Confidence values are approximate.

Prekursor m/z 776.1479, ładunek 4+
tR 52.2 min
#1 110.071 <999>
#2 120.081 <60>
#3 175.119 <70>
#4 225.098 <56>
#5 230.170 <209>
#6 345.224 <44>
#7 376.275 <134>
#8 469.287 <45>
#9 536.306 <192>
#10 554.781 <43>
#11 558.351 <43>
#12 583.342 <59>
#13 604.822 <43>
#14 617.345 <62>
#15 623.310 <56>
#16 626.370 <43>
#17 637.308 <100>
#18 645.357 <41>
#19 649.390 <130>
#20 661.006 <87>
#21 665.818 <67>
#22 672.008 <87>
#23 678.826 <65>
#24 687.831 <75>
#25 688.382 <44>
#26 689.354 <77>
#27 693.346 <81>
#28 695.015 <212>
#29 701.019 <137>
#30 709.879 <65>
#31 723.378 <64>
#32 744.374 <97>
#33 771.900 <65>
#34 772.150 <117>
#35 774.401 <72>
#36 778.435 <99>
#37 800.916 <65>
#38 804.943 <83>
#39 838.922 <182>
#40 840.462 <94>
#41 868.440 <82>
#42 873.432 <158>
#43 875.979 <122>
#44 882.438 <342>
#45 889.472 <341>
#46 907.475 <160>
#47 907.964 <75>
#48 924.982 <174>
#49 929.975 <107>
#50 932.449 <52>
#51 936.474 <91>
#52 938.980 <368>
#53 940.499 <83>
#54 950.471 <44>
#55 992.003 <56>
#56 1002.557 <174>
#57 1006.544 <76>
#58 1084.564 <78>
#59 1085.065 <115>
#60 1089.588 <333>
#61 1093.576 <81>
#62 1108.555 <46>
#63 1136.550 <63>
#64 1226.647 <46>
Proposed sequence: [+229.1629]-RC[+57.0215]EAFGWHTIIVDGHSVEELC[+57.0215]K[+229.1629], confident
Mods: a TMT 6/10/11-plex tag on the N-terminus, carbamidomethylation on C2, carbamidomethylation on C21 and a TMT 6/10/11-plex tag on K22 | Theoretical neutral mass: 3100.5628 Da | Share of listed intensity explained: 43% | Cleavages seen: 15 of 21 | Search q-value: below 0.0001 | Order not fixed by the main ion series: R1-G6, V12-D13
What each peak is:
#1 110.071 <999> = Imm-H
#2 120.081 <60> = Imm-F
#3 175.119 <70> = unassigned
#4 225.098 <56> = internal HS
#5 230.170 <209> = intact tag
#6 345.224 <44> = unassigned
#7 376.275 <134> = y1
#8 469.287 <45> = unassigned
#9 536.306 <192> = y2
#10 554.781 <43> = unassigned
#11 558.351 <43> = unassigned
#12 583.342 <59> = unassigned
#13 604.822 <43> = unassigned
#14 617.345 <62> = unassigned
#15 623.310 <56> = unassigned
#16 626.370 <43> = unassigned
#17 637.308 <100> = b8^2+
#18 645.357 <41> = unassigned
#19 649.390 <130> = y3
#20 661.006 <87> = unassigned
#21 665.818 <67> = unassigned
#22 672.008 <87> = unassigned
#23 678.826 <65> = b9-18^2+
#24 687.831 <75> = b9^2+
#25 688.382 <44> = unassigned
#26 689.354 <77> = unassigned
#27 693.346 <81> = unassigned
#28 695.015 <212> = unassigned
#29 701.019 <137> = unassigned
#30 709.879 <65> = unassigned
#31 723.378 <64> = unassigned
#32 744.374 <97> = b10^2+
#33 771.900 <65> = unassigned
#34 772.150 <117> = unassigned
#35 774.401 <72> = unassigned
#36 778.435 <99> = y4
#37 800.916 <65> = b11^2+
#38 804.943 <83> = unassigned
#39 838.922 <182> = unassigned
#40 840.462 <94> = unassigned
#41 868.440 <82> = unassigned
#42 873.432 <158> = unassigned
#43 875.979 <122> = unassigned
#44 882.438 <342> = unassigned
#45 889.472 <341> = y5-18
#46 907.475 <160> = y5
#47 907.964 <75> = b13^2+
#48 924.982 <174> = unassigned
#49 929.975 <107> = unassigned
#50 932.449 <52> = unassigned
#51 936.474 <91> = b14^2+
#52 938.980 <368> = unassigned
#53 940.499 <83> = unassigned
#54 950.471 <44> = b6
#55 992.003 <56> = unassigned
#56 1002.557 <174> = unassigned
#57 1006.544 <76> = y6
#58 1084.564 <78> = unassigned
#59 1085.065 <115> = unassigned
#60 1089.588 <333> = unassigned
#61 1093.576 <81> = y7
#62 1108.555 <46> = a7
#63 1136.550 <63> = b7
#64 1226.647 <46> = unassigned

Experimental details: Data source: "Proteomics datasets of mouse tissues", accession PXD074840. In terms of species, the sample is from Mus musculus. Sample conditions: strain: C57BL/6N; sex: male and female mixed in TMT set. The peptides come from proteins digested with trypsin. The spectra come from Orbitrap Exploris 240, and fragmentation was by HCD.